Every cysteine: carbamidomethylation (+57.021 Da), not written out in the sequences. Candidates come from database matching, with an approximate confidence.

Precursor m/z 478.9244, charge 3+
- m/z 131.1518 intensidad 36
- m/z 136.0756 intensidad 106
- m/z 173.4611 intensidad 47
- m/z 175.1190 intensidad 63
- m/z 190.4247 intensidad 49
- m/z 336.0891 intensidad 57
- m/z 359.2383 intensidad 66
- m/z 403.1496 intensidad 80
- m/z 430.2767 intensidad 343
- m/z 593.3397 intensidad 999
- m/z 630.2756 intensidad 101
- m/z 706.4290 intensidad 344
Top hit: VDSEAQVLYAALR
How sure: 0.99
Formula: C63H103N17O21
Error: -0.1 ppm
Bond coverage: 6 of 12
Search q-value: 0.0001
Precursor neutral mass: 1433.751 Da
Assigned peaks:
- m/z 131.1518 intensidad 36 (none)
- m/z 136.0756 intensidad 106 (imm(Y))
- m/z 173.4611 intensidad 47 (none)
- m/z 175.1190 intensidad 63 (y1)
- m/z 190.4247 intensidad 49 (none)
- m/z 336.0891 intensidad 57 (none)
- m/z 359.2383 intensidad 66 (y3)
- m/z 403.1496 intensidad 80 (none)
- m/z 430.2767 intensidad 343 (y4)
- m/z 593.3397 intensidad 999 (y5)
- m/z 630.2756 intensidad 101 (b6)
- m/z 706.4290 intensidad 344 (y6)

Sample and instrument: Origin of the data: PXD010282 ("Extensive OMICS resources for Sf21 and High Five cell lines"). The study covers Spodoptera frugiperda and Trichoplusia ni. Sample conditions: strain: High Five; material: cells; extract: tryptic peptides, high pH reversed-phase prefractionated; method: MaxQuant Andromeda peak list, HCD FTMS. Digestion protease: trypsin. Note that fragments of known charge are reported as if singly charged.